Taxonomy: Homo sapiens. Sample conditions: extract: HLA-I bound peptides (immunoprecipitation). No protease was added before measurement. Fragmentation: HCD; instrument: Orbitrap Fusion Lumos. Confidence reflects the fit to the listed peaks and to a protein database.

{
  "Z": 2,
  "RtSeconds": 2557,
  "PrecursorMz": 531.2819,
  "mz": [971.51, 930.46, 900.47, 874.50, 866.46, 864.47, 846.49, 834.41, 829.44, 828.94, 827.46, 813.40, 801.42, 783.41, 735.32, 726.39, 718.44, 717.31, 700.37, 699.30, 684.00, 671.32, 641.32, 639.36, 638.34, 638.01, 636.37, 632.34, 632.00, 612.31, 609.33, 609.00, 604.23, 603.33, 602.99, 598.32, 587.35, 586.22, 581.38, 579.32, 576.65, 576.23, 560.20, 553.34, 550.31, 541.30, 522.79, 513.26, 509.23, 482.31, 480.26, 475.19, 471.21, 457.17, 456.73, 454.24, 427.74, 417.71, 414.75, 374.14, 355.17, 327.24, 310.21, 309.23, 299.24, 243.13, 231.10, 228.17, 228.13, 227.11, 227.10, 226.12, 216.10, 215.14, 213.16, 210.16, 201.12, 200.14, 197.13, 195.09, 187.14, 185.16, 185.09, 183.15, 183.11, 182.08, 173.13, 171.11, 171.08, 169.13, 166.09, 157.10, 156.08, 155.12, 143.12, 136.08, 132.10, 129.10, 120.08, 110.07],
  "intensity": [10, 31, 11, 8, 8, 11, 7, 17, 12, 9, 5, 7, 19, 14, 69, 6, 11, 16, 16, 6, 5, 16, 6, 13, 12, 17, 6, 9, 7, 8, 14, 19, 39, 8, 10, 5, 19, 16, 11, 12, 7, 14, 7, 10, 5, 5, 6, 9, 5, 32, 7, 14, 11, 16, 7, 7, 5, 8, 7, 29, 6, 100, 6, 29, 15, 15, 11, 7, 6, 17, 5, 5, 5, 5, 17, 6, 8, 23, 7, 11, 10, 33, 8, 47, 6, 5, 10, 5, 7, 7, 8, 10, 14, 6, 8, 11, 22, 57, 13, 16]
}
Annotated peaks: 132.10 = y1 +I, 509.23 = y4 +M(ox)TE, 735.32 = y6 +PE, 228.17 = b2 +KV, 327.24 = b3 +V, 553.34 = b5 +PE, 700.37 = b6 +M(ox), 801.42 = b7 +T, 930.46 = b8 +E, 243.13 = y2-H2O, 671.32 = y6-CH4SO, 717.31 = y6-H2O, 210.16 = b2-H2O, 309.23 = b3-H2O, 310.21 = b3-NH3, 636.37 = b6-CH4SO, 783.41 = b7-H2O, 456.73 = b8-H2O^2, 299.24 = a3, 374.14 = int(PEM(ox)), 475.19 = int(PEM(ox)T), 604.23 = int(PEM(ox)TE)
First choice: KVVPEM(ox)TEI (0.99)
Molecular formula: C46H80N10O16S; Theoretical neutral mass: 1060.5474 Da; Intensity explained: 36%; Bond coverage: 6 of 8; Organism: Homo sapiens